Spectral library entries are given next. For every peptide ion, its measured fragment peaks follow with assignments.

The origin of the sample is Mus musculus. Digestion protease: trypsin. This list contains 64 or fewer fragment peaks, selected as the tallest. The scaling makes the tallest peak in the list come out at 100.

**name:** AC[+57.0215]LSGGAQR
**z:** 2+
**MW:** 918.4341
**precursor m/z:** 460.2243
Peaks
moz 806.347 rel_int 5
moz 753.353 rel_int 4
moz 716.399 rel_int 5
moz 707.274 rel_int 14
moz 692.323 rel_int 4
moz 688.373 rel_int 92 assignment y7+
moz 687.338 rel_int 7
moz 671.342 rel_int 5 assignment y7-NH3+
moz 670.368 rel_int 4 assignment y7-H2O+
moz 646.350 rel_int 6
moz 625.289 rel_int 10
moz 604.307 rel_int 4
moz 575.289 rel_int 100 assignment y6+
moz 563.761 rel_int 4
moz 557.279 rel_int 4 assignment y6-H2O+
moz 489.269 rel_int 4
moz 488.256 rel_int 31 assignment y5+
moz 451.227 rel_int 12
moz 450.712 rel_int 8
moz 442.266 rel_int 4
moz 431.237 rel_int 7 assignment y4+
moz 428.194 rel_int 4
moz 419.752 rel_int 6
moz 416.223 rel_int 6
moz 412.229 rel_int 4
moz 372.225 rel_int 5
moz 290.146 rel_int 5
moz 286.151 rel_int 5 assignment y2-NH3+
moz 274.121 rel_int 5 assignment int. C[+57.0215]L
moz 273.119 rel_int 4 assignment int. SGGA
moz 272.171 rel_int 5
moz 260.196 rel_int 6
moz 255.144 rel_int 8
moz 254.148 rel_int 11
moz 246.128 rel_int 11 assignment int. C[+57.0215]L-CO
moz 232.075 rel_int 67 assignment b2+
moz 226.118 rel_int 6
moz 218.150 rel_int 4
moz 215.048 rel_int 26
moz 204.080 rel_int 22 assignment a2+
moz 201.122 rel_int 4 assignment int. LS
moz 201.086 rel_int 5
moz 200.139 rel_int 5
moz 199.107 rel_int 4
moz 185.164 rel_int 9
moz 175.119 rel_int 45 assignment y1+
moz 166.060 rel_int 6
moz 158.092 rel_int 6 assignment y1-NH3+
moz 157.133 rel_int 4
moz 147.113 rel_int 24
moz 145.061 rel_int 5 assignment int. SG
moz 143.081 rel_int 5
moz 136.076 rel_int 8
moz 133.042 rel_int 6 assignment C(cam) immonium
moz 130.087 rel_int 18
moz 129.102 rel_int 70
moz 129.066 rel_int 4 assignment int. GA
moz 126.055 rel_int 5
moz 116.071 rel_int 4
moz 115.087 rel_int 20
moz 112.087 rel_int 5 assignment R-NH3 immonium
moz 110.071 rel_int 29
moz 102.055 rel_int 7
moz 101.071 rel_int 11 assignment Q immonium
//
Confidence in the match: 99%

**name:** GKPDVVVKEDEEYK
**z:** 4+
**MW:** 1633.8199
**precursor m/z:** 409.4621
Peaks
moz 940.424 rel_int 8 assignment y7+
moz 900.523 rel_int 6
moz 812.328 rel_int 19 assignment y6+
moz 795.469 rel_int 9
moz 794.319 rel_int 6 assignment y6-H2O+
moz 771.473 rel_int 4
moz 770.473 rel_int 4
moz 718.368 rel_int 5
moz 704.375 rel_int 5
moz 683.290 rel_int 5 assignment y5+
moz 605.308 rel_int 16
moz 569.386 rel_int 5
moz 520.249 rel_int 12 assignment y8++
moz 499.285 rel_int 12
moz 497.274 rel_int 14 assignment b5+
moz 483.223 rel_int 5
moz 480.245 rel_int 6 assignment b5-NH3+
moz 470.716 rel_int 13 assignment y7++
moz 398.202 rel_int 15 assignment b4+
moz 392.195 rel_int 5
moz 378.179 rel_int 7
moz 377.679 rel_int 7
moz 375.224 rel_int 5
moz 374.182 rel_int 4
moz 369.174 rel_int 5
moz 357.148 rel_int 4
moz 325.224 rel_int 5
moz 312.155 rel_int 12 assignment int. PDV
moz 310.177 rel_int 15 assignment y2+
moz 307.143 rel_int 5
moz 276.155 rel_int 5
moz 258.144 rel_int 13
moz 244.165 rel_int 12
moz 240.134 rel_int 4 assignment b5-H2O++
moz 235.141 rel_int 11
moz 228.134 rel_int 5
moz 227.103 rel_int 8
moz 213.159 rel_int 4
moz 213.087 rel_int 12
moz 205.100 rel_int 5
moz 201.087 rel_int 7
moz 200.139 rel_int 38
moz 199.108 rel_int 10
moz 186.124 rel_int 11 assignment b2+
moz 185.165 rel_int 15
moz 184.114 rel_int 6
moz 183.113 rel_int 8
moz 175.119 rel_int 25
moz 173.092 rel_int 12
moz 171.149 rel_int 10
moz 159.092 rel_int 17
moz 157.097 rel_int 8
moz 155.117 rel_int 8
moz 155.081 rel_int 6
moz 147.113 rel_int 22 assignment y1+
moz 141.102 rel_int 6
moz 136.076 rel_int 11 assignment Y immonium
moz 130.086 rel_int 14 assignment y1-NH3+
moz 130.065 rel_int 10
moz 129.102 rel_int 100 assignment y1-H2O+
moz 120.081 rel_int 6
moz 115.087 rel_int 5
moz 110.071 rel_int 9
moz 102.055 rel_int 11 assignment E immonium
//
Confidence in the match: 99%

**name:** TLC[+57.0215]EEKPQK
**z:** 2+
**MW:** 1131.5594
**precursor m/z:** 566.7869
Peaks
moz 974.492 rel_int 6
moz 942.436 rel_int 3
moz 918.432 rel_int 52 assignment y7+
moz 901.405 rel_int 5 assignment y7-NH3+
moz 900.419 rel_int 3 assignment y7-H2O+
moz 810.401 rel_int 3
moz 790.329 rel_int 3
moz 772.335 rel_int 3
moz 758.403 rel_int 17 assignment y6+
moz 748.409 rel_int 4
moz 740.393 rel_int 5 assignment y6-H2O+
moz 699.349 rel_int 3
moz 629.362 rel_int 9 assignment y5+
moz 611.350 rel_int 3 assignment y5-H2O+
moz 579.702 rel_int 2
moz 557.784 rel_int 3 assignment parent-H2O++
moz 551.797 rel_int 8
moz 547.219 rel_int 6 assignment int. C[+57.0215]EEK
moz 534.257 rel_int 3
moz 529.209 rel_int 2
moz 516.265 rel_int 9 assignment y8++
moz 514.273 rel_int 2
moz 500.321 rel_int 11 assignment y4+
moz 487.750 rel_int 2
moz 459.721 rel_int 29 assignment y7++
moz 451.207 rel_int 5 assignment y7-NH3++
moz 450.714 rel_int 3 assignment y7-H2O++
moz 419.124 rel_int 13 assignment int. C[+57.0215]EE
moz 391.123 rel_int 2
moz 375.169 rel_int 3 assignment b3+
moz 372.224 rel_int 31 assignment y3+
moz 355.200 rel_int 2 assignment y3-NH3+
moz 354.213 rel_int 4 assignment y3-H2O+
moz 290.081 rel_int 9 assignment int. C[+57.0215]E
moz 275.173 rel_int 2 assignment y2+
moz 274.122 rel_int 2 assignment int. LC[+57.0215]
moz 272.171 rel_int 5
moz 262.083 rel_int 2 assignment int. C[+57.0215]E-CO
moz 258.146 rel_int 4 assignment y2-NH3+
moz 240.134 rel_int 9
moz 235.121 rel_int 2
moz 226.118 rel_int 7 assignment int. PQ
moz 215.139 rel_int 19 assignment b2+
moz 212.361 rel_int 4
moz 199.071 rel_int 2
moz 195.112 rel_int 2
moz 190.053 rel_int 7
moz 187.144 rel_int 100 assignment a2+
moz 175.119 rel_int 3
moz 169.133 rel_int 1
moz 147.113 rel_int 7 assignment y1+
moz 143.118 rel_int 3
moz 142.122 rel_int 2
moz 133.043 rel_int 18 assignment C(cam) immonium
moz 130.086 rel_int 6 assignment y1-NH3+
moz 129.102 rel_int 15 assignment y1-H2O+
moz 125.375 rel_int 1
moz 116.017 rel_int 1
moz 110.071 rel_int 4
moz 101.072 rel_int 6 assignment Q immonium
//
Confidence in the match: 99%